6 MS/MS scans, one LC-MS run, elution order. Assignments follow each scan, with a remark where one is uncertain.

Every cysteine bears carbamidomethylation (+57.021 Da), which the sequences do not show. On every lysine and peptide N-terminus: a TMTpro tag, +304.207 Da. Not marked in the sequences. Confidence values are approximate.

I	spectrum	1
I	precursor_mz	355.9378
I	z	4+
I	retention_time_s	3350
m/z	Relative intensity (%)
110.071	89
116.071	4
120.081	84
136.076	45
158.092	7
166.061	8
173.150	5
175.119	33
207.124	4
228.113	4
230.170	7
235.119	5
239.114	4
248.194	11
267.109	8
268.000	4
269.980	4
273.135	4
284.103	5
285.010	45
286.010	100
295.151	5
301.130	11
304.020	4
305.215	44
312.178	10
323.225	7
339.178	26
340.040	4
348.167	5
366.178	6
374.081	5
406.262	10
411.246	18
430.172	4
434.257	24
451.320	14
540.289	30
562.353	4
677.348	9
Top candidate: EFYHEVHR (confident, 99%)
PTMs: only the fixed ones | Elemental formula: C59[13C]7H94N16[15N]2O17 | Precursor error: +0.1 ppm | From protein: Pre-mRNA-processing-splicing factor 8 (PRPF8, Q6P2Q9) | Protein's organism: Homo sapiens | Residues the ladder does not order: F2-Y3
Marked peaks: 110.071 H immonium, 120.081 F immonium, 136.076 Y immonium, 305.215 tag ion, 175.119 y1, 540.289 y4, 339.178 y5++, 434.257 b1, 411.246 y3, 301.130 internal-YH, 312.178 y2, 406.262 a1, 677.348 y5, 267.109 internal-HE, 158.092 y1-NH3, 366.178 internal-HEV, 348.167 internal-HEV-H2O, 295.151 y2-NH3, 273.135 internal-YH-CO, 239.114 internal-HE-CO, 430.172 internal-YHE

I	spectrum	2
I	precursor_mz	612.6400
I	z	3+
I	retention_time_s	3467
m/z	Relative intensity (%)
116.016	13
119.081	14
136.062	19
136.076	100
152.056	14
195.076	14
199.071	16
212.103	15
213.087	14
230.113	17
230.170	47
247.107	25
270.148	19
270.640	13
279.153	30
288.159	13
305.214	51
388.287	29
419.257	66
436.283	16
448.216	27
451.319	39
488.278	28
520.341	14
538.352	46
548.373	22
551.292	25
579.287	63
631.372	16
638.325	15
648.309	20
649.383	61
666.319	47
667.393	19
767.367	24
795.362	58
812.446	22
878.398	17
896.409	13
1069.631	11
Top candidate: none found

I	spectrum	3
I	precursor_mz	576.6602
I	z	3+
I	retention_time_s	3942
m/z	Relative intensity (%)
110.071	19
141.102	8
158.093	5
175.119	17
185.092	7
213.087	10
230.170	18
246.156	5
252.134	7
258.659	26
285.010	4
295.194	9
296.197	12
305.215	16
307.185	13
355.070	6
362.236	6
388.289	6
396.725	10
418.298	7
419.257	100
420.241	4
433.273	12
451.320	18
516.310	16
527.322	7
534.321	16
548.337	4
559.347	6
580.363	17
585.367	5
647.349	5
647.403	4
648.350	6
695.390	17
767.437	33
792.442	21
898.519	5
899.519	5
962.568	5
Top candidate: GGPPPGPAPDEK selected as M+1 (confident, 99%)
PTMs: only the fixed ones | Elemental formula: C65[13C]14H125N15[15N]4O23 | From protein: Leukocyte receptor cluster member 1 (LENG1, Q96BZ8) | Protein's organism: Homo sapiens | Residues the ladder does not order: P4-G6, P7-A8
Marked peaks: 419.257 b2, 767.437 b6, 792.442 y4, 451.320 y1, 580.363 y2, 695.390 y3, 516.310 b3, 305.215 tag ion, 396.725 y4++, 213.087 internal-PD, 185.092 internal-PD-CO, 252.134 internal-GPP, 362.236 b1

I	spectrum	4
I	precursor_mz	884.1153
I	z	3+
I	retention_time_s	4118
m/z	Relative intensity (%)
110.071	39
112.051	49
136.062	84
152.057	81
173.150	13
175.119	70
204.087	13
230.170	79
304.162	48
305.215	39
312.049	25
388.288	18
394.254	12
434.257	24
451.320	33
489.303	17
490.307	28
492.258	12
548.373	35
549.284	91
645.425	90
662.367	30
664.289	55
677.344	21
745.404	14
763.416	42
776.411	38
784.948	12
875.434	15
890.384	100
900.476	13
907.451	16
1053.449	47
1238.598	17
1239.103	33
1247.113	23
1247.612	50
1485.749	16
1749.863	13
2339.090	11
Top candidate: EDITHTYKYPEGSSEER selected as M+1 (confident, 99%)
PTMs: only the fixed ones | Elemental formula: C103[13C]14H179N25[15N]4O40 | From protein: Protein-glutamine gamma-glutamyltransferase 2 (TGM2, P21980) | Protein's organism: Homo sapiens | Residues the ladder does not order: T6-Y7, P10-E11, G12-E15
Marked peaks: 890.384 y8, 549.284 b2, 175.119 y1, 664.289 y6, 304.162 y2, 1053.449 y9, 763.416 b4, 305.215 tag ion, 110.071 H immonium, 662.367 b3, 434.257 b1, 1485.749 y10, 875.434 y12++, 745.404 b4-H2O, 1749.863 y12, 900.476 b5, 492.258 b6-H2O++

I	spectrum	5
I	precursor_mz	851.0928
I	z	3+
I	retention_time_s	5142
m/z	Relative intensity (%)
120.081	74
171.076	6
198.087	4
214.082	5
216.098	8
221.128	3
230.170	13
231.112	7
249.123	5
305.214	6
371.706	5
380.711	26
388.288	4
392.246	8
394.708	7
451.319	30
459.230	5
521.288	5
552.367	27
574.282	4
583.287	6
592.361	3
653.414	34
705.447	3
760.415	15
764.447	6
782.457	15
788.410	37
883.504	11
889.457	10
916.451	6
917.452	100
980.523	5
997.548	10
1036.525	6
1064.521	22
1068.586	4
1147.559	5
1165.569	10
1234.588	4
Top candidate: SEN[Ammonia-loss]GLEFTSSGSANTETTK (leaning, 70%)
Marked peaks: 917.452 b6, 120.081 F immonium, 788.410 b5, 653.414 y3, 451.319 y1, 552.367 y2, 1064.521 b7, 760.415 a5, 782.457 y4, 883.504 y5, 889.457 a6, 1165.569 b8, 997.548 y6, 392.246 b1, 216.098 internal-NT, 231.112 internal-FT-H2O, 305.214 tag ion, 1036.525 a7, 764.447 y4-H2O, 249.123 internal-FT, 980.523 y6-NH3, 1147.559 b8-H2O, 521.288 b2, 198.087 internal-NT-H2O, 1068.586 y7, 1234.588 b9-H2O, 221.128 internal-FT-CO

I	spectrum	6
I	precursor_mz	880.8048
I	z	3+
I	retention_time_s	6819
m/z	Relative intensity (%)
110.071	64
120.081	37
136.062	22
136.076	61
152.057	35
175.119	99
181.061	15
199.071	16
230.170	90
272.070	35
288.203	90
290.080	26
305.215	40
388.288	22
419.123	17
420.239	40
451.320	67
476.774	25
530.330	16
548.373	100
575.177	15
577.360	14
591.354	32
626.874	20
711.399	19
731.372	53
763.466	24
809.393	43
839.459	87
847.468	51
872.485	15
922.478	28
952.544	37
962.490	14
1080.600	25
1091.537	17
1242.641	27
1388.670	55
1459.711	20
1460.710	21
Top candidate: DSKLEAPAEEDVW[Dioxidation]EILR (fairly confident, 90%)
PTMs: dioxidation on W13 | Elemental formula: C104[13C]14H188N24[15N]4O39 | Precursor error: -0.5 ppm | From protein: Myosin-binding protein C, cardiac-type (MYBPC3, Q14896) | Protein's organism: Homo sapiens | Residues the ladder does not order: S2-E5, P7-E9, V12-W13, E14-I15
Marked peaks: 175.119 y1, 288.203 y2, 1388.670 y11, 731.372 y5-NH3, 847.468 y6, 305.215 tag ion, 420.239 b1, 591.354 b5++, 1460.710 y12 M+1, 626.874 b6++, 1459.711 y12, 1091.537 y8, 530.330 y4, 962.490 y7

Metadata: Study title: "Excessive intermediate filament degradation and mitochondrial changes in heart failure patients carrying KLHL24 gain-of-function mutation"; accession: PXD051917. Sample origin: Homo sapiens. Proteins were subjected to digestion with trypsin. Instrument: Orbitrap Exploris 480; fragmentation: HCD.